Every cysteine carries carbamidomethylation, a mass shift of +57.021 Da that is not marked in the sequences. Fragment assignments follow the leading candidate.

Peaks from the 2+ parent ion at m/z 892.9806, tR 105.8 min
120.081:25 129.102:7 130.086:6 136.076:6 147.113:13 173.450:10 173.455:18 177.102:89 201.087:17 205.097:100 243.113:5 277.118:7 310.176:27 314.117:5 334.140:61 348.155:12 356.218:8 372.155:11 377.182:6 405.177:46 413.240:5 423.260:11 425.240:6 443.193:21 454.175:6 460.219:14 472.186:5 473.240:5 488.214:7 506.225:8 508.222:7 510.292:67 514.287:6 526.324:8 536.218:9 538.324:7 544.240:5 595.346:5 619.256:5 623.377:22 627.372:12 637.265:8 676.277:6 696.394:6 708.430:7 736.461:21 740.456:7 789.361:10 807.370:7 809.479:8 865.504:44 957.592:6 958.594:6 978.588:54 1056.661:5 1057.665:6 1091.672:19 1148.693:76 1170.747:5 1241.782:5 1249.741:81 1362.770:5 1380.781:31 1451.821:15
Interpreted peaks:
120.081,immonium F
129.102,y1-H2O
130.086,y1-NH3
136.076,immonium Y
147.113,y1
177.102,a2
201.087,internal EA
205.097,b2
277.118,internal FE
310.176,y2
334.140,b3
348.155,internal FEA
356.218,internal LIE
377.182,a4
405.177,b4
413.240,internal GLIE
423.260,y3
508.222,a5
510.292,y4
536.218,b5
619.256,b6-H2O
623.377,y5
637.265,b6
676.277,b7-H2O
736.461,y6
789.361,b8-H2O
807.370,b8
865.504,y7
978.588,y8
1091.672,y9
1148.693,y10
1249.741,y11
1362.770,y12-H2O
1380.781,y12
1451.821,y13
Potential peptides:
#1 GFEAMTGLIELISLYK	99%
Modified residues: none; Theoretical neutral mass: 1783.9430 Da; Share of listed intensity explained: 81%; Bond coverage: 14 of 15; Observed mass: 1783.947 Da; Residues whose order the peaks leave open: G1-F2

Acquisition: Species listed for the study: Sulfurospirillum multivorans and Sulfurospirillum cavolei NBRC 109482. The sample: material: cells; extract: crude extract, short SDS gel cleanup. Proteolytic enzyme: trypsin. Run on Orbitrap Fusion, fragmented with HCD.